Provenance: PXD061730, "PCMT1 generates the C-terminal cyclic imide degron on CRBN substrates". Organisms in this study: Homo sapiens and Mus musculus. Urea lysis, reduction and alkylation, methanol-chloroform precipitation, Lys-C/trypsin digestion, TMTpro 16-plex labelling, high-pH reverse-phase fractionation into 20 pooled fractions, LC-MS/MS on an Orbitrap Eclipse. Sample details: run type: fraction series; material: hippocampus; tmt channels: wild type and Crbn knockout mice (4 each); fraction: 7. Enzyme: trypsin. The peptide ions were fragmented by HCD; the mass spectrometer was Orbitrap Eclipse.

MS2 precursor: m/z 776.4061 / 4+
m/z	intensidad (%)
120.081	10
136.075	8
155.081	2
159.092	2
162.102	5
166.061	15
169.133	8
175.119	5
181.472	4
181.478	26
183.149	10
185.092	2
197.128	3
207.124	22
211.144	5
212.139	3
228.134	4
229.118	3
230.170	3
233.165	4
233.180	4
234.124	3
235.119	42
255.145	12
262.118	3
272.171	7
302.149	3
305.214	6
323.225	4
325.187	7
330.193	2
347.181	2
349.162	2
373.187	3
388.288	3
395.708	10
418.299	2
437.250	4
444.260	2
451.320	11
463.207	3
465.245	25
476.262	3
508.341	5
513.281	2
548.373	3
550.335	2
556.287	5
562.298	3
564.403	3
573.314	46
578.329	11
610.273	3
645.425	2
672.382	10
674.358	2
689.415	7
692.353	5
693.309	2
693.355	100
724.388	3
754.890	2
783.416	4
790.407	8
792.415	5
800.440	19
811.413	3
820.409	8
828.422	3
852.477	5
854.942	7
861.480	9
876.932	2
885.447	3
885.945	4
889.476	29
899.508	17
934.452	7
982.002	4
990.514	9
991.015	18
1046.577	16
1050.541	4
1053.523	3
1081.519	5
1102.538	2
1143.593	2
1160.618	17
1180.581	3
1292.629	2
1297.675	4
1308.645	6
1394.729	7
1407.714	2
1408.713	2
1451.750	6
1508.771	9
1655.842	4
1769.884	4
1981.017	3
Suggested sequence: [TMTpro]-C[Carbamidomethyl]LDPVPHPINFGGPHNFVQVPGFPR
Assignment confidence: almost certain
Calculated monoisotopic mass: 3101.5983 Da | Intensity explained: 73% | Backbone bonds with an ion: 21 of 24 | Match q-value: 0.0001 | Measured neutral mass: 3101.595 Da | Residues whose order the peaks leave open: P6-H7, P8-I9, G22-F23
Peak annotations: immonium F at 120.08, internal GP at 155.08, internal PV-CO at 169.13, y1 at 175.12, internal PI-CO at 183.15, internal PV at 197.13, internal PH-CO at 207.12, internal PI at 211.14, internal IN at 228.13, internal LD at 229.12, internal NF-CO at 234.12, internal PH at 235.12, y2-NH3 at 255.15, internal NF at 262.12, y2 at 272.17, internal PGF at 302.15, cleaved tag at 305.21, internal PIN at 325.19, internal PHN at 349.16, a1 at 437.25, b1 at 465.25, y4 at 476.26, a2 at 550.34, y5-NH3 at 556.29, b7(2+) at 562.30, y5 at 573.31, b2 at 578.33, y6 at 672.38, b3 at 693.36, b10(2+) at 724.39, y14(2+) at 754.89, y7-NH3 at 783.42, b4 at 790.41, y7 at 800.44, y15(2+) at 828.42, b13(2+) at 854.94, a5 at 861.48, y16-NH3(2+) at 876.93, y16(2+) at 885.45, y16(2+)+i at 885.95, b5 at 889.48, y8 at 899.51, y18-NH3(2+) at 982.00, y18(2+) at 990.51, y18(2+)+i at 991.02, y9 at 1046.58, y10-NH3 at 1143.59, y10 at 1160.62, y11 at 1297.68, y12 at 1394.73, b23-NH3(2+) at 1407.71, y13 at 1451.75, y14 at 1508.77, y15 at 1655.84, y16 at 1769.88